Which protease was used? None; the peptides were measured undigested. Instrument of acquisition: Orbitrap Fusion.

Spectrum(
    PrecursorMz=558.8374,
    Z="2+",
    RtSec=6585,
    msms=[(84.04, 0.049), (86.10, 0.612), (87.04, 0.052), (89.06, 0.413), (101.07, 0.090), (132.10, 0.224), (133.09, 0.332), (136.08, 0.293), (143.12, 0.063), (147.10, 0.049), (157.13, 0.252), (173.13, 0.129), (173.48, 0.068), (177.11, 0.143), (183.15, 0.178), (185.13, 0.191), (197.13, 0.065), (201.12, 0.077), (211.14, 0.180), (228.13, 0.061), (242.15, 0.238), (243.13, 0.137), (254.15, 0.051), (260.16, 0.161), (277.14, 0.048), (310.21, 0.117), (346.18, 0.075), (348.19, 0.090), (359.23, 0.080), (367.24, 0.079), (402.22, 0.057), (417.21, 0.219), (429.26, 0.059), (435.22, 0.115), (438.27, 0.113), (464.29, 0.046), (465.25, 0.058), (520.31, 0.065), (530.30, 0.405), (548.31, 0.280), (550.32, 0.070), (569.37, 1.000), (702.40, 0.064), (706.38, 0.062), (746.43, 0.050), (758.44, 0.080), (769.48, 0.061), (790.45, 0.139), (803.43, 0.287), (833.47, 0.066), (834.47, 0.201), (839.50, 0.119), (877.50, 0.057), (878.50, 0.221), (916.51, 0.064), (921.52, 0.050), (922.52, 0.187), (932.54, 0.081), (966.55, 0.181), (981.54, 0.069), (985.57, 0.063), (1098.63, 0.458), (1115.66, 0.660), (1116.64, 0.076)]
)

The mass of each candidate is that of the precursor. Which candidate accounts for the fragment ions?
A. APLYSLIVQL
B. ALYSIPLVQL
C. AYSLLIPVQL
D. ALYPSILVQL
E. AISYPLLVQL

Selected: B, ALYSIPLVQL. Counting the matched b and y ions gives 5 for A, 12 for B, 8 for C, 9 for D and 8 for E.

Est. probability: 99%
Ion assignments: 132.10: y1 | 260.16: y2 | 359.23: y3 | 569.37: y5 | 769.48: y7 | 932.54: y8 | 185.13: b2 | 348.19: b3 | 435.22: b4 | 548.31: b5 | 758.44: b7 | 985.57: b9 | 242.15: y2-H2O | 243.13: y2-NH3 | 417.21: b4-H2O | 530.30: b5-H2O | 839.50: b8-H2O | 157.13: a2 | 520.31: a5 | 550.32: precursor-NH3²⁺ | 173.13: int(SI-CO) | 183.15: int(IP-CO) | 201.12: int(SI) | 211.14: int(IP) | 228.13: int(VQ) | 310.21: int(PLV) | 438.27: int(PLVQ) | 84.04: immonium Q-NH3 | 86.10: immonium L/I | 101.07: immonium Q | 136.08: immonium Y